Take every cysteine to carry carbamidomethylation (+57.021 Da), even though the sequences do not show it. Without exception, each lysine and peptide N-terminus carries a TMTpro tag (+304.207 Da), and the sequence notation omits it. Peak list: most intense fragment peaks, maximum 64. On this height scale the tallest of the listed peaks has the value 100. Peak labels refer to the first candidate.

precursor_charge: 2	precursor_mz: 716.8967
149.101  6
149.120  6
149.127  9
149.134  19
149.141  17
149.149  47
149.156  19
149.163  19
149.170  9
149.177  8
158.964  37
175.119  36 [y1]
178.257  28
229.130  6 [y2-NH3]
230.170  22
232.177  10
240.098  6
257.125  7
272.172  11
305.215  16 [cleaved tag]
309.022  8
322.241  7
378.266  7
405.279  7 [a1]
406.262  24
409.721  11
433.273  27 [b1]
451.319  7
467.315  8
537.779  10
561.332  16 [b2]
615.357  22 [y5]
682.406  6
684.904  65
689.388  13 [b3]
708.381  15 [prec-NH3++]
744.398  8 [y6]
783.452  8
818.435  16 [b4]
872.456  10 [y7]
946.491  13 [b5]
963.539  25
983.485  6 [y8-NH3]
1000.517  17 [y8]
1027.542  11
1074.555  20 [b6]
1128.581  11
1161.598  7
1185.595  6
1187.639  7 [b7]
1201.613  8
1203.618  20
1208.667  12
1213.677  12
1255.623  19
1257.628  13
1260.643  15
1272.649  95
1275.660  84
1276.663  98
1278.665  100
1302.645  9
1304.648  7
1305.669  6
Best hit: QQQEQQLAR (almost certain)
Mods: only the fixed ones
Molecular formula: C53[13C]7H102N18[15N]2O20
Calculated monoisotopic mass: 1431.7755 Da
Precursor error: +2.3 ppm
Cleavages seen: 8 of 8
Precursor neutral mass: 1431.779 Da

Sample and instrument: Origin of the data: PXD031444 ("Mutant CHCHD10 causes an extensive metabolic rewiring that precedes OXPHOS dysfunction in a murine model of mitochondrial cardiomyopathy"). The biological source of the sample is Mus musculus. Sample conditions: material: heart. Proteolysis was carried out with trypsin. Which instrument and fragmentation? Orbitrap Fusion Lumos and HCD.